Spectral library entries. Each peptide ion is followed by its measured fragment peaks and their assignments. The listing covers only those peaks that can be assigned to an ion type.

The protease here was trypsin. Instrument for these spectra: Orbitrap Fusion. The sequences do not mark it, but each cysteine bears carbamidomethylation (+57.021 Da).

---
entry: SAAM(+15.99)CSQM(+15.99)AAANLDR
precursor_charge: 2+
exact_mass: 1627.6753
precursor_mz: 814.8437
peak_mz: [159.08, 175.12, 219.08, 230.11, 290.14, 308.07, 313.15, 376.13, 377.15, 403.23, 517.27, 588.31, 659.34, 730.38, 877.42, 1005.48, 1028.51, 1092.50, 1188.53, 1252.54]
relInt: [235, 601, 230, 999, 145, 125, 109, 124, 417, 206, 469, 747, 787, 949, 417, 235, 453, 456, 756, 632]
annotation: ["b2", "y1", "int AM(+15.99)", "b3", "y2", "int M(+15.99)C", "b4-CH4SO", "int CSQ", "b4", "y3", "y4", "y5", "y6", "y7", "y8", "y9", "y10-CH4SO", "y10", "y11-CH4SO", "y11"]
Match confidence: confident

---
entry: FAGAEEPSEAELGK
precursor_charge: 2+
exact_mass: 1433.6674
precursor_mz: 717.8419
peak_mz: [191.12, 200.10, 201.09, 204.13, 219.11, 241.08, 258.11, 259.09, 276.13, 314.14, 317.22, 319.18, 329.15, 347.17, 446.26, 514.21, 517.30, 733.36, 830.42, 941.46, 959.47, 1070.49, 1071.50, 1216.56]
relInt: [490, 155, 208, 161, 504, 56, 173, 169, 584, 119, 196, 154, 63, 73, 141, 182, 182, 125, 999, 171, 208, 60, 65, 291]
annotation: ["a2", "int AGA", "int AE", "y2", "b2", "int EE-H2O", "int GAE", "int EE", "b3", "int EPS", "y3", "a4", "int AGAE", "b4", "y4", "int PSEAE", "y5", "y7", "y8", "y9-H2O", "y9", "y10-H2O", "y10-H2O iso1", "y12"]
Match confidence: confident

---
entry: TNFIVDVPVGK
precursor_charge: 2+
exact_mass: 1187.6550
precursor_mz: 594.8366
peak_mz: [86.10, 120.08, 129.10, 130.09, 147.11, 204.13, 216.10, 254.15, 363.16, 400.25, 499.32, 713.41]
relInt: [999, 503, 108, 97, 104, 143, 626, 79, 355, 771, 91, 222]
annotation: ["imm. L/I", "imm. F", "y1-H2O", "y1-NH3", "y1", "y2", "b2", "int PVG", "b3", "y4", "y5", "y7"]
Match confidence: confident